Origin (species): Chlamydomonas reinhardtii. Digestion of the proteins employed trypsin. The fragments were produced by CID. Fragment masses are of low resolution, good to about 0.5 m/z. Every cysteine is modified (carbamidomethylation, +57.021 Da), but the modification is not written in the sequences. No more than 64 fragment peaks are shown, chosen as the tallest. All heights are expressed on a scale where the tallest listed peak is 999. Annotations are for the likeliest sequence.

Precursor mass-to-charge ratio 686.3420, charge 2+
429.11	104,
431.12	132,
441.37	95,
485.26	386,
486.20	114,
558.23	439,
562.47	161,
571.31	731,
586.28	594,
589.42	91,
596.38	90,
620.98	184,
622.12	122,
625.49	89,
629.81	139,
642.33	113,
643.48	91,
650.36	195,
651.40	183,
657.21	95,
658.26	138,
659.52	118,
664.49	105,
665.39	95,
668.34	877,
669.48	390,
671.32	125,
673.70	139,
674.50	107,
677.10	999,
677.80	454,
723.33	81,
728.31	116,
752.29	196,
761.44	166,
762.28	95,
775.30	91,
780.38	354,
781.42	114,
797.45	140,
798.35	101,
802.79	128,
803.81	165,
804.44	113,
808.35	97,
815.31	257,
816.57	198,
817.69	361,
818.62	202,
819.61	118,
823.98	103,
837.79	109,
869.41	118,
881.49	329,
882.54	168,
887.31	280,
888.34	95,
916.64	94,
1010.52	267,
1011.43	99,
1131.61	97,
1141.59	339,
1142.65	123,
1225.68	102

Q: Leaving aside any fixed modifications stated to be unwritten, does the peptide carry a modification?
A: Modifications to report: none.

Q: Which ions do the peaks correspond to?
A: 485.26 = y5, 723.33 = y7 +TH, 780.38 = y8 +G, 881.49 = y9 +T, 441.37 = y9++, 1010.52 = y10 +E, 1141.59 = y11 +M, 571.31 = y11++, 620.98 = y12++ +V, 887.31 = b8, 1225.68 = b12, 869.41 = b8-H2O, 677.10 = precursor-H2O++, 486.20 = y5 isotope, 781.42 = y8 isotope, 882.54 = y9 isotope, 888.34 = b8 isotope, 1011.43 = y10 isotope, 1142.65 = y11 isotope

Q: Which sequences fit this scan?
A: MVMETGTHPGALK
Match confidence: 99%